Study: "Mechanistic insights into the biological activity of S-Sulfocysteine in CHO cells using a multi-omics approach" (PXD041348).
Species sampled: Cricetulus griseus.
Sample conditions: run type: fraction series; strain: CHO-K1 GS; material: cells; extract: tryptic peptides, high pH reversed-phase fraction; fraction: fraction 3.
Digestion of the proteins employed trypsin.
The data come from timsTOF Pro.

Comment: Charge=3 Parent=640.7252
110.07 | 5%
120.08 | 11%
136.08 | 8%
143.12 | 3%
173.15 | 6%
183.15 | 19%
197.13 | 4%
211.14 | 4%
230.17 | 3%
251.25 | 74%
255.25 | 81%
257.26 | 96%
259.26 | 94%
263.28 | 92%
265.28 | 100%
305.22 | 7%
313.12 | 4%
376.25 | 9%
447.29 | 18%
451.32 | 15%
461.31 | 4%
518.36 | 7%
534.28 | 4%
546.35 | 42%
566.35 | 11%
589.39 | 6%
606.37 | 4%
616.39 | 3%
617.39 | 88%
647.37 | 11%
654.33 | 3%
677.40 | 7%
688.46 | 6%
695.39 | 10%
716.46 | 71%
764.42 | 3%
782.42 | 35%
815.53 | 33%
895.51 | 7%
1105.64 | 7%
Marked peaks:
* 451.32 = y1
* 566.35 = y2
* 695.39 = y3
* 782.42 = y4
* 895.51 = y5
* 1105.64 = y7
* 376.25 = b1
* 447.29 = b2
* 546.35 = b3
* 617.39 = b4
* 716.46 = b5
* 815.53 = b6
* 764.42 = y4-18
* 518.36 = a3
* 688.46 = a5
Ranking:
1. [TMTpro]-AAVAVVPLISEDK[TMTpro] - confident, 99%
Formula: C75[13C]14H152N16[15N]4O25; Calculated mass: 1919.1589 Da; Precursor mass error: -2.6 ppm; Share of listed intensity explained: 36%; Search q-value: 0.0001